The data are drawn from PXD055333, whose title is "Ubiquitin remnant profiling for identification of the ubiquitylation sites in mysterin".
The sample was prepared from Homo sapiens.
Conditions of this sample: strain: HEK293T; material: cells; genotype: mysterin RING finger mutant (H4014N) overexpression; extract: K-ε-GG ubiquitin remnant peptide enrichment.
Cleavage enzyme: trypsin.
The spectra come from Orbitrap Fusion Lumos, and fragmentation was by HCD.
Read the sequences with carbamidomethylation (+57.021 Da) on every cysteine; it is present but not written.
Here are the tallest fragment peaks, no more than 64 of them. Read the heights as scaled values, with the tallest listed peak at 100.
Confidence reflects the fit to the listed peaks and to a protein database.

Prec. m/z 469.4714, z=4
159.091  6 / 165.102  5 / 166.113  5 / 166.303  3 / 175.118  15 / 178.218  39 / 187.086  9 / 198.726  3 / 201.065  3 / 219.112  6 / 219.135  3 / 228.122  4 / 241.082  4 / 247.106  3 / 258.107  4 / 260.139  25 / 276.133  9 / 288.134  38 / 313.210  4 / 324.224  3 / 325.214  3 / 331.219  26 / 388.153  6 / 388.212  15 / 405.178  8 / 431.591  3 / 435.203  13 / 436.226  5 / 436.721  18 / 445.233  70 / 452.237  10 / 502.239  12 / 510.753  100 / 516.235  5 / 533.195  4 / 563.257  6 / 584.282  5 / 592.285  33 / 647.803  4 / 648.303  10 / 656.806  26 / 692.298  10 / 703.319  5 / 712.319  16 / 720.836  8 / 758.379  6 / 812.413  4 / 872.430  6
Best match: TWFQEYMNSK(gg)DRR, probability 99%
Formula: C81H119N25O25S
Monoisotopic mass: 1873.8530 Da
Mass error: +1.9 ppm
Matched intensity: 77%
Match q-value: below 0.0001
Protein: Nuclear pore complex protein Nup93 (NUP93, Q8N1F7)
Position in protein: 350-362
Species: Homo sapiens
Observed mass: 1873.856 Da
Matched peaks: Imm-W 159.09, y2++ 166.11, y1 175.12, QE internal 258.11, a2 260.14, FQ internal 276.13, b2 288.13, y2-H2O 313.21, y2 331.22, y5++ 388.21, FQE internal 405.18, b3 435.20, y6-H2O++ 436.23, y6-NH3++ 436.72, y6++ 445.23, y7-NH3++ 502.24, y7++ 510.75, b4 563.26, y8++ 592.29, y9-H2O++ 647.80, y9++ 656.81, b5 692.30, y10-NH3++ 712.32, y10++ 720.84, y6-NH3 872.43